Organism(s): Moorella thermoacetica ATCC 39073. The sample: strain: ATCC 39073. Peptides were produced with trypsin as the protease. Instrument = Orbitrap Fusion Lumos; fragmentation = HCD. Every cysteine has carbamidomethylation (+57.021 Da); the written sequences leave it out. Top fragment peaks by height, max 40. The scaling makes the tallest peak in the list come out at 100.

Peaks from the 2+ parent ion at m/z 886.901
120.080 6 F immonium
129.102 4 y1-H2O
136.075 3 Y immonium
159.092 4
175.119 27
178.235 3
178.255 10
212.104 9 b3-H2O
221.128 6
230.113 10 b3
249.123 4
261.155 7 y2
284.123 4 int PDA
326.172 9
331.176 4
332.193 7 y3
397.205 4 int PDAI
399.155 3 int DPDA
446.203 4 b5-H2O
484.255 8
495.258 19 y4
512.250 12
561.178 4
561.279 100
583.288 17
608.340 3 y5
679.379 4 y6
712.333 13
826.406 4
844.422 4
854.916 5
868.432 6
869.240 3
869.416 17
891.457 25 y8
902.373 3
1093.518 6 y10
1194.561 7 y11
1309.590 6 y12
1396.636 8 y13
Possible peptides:
#1 GATFSDTSDPDAIYANK (confidence 99%)
PTMs: none; Formula: C76H113N19O30; Share of listed intensity explained: 35%; Cleavages seen: 11 of 16; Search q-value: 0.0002; Measured neutral mass: 1771.787 Da; Termini: one end was not made by the enzyme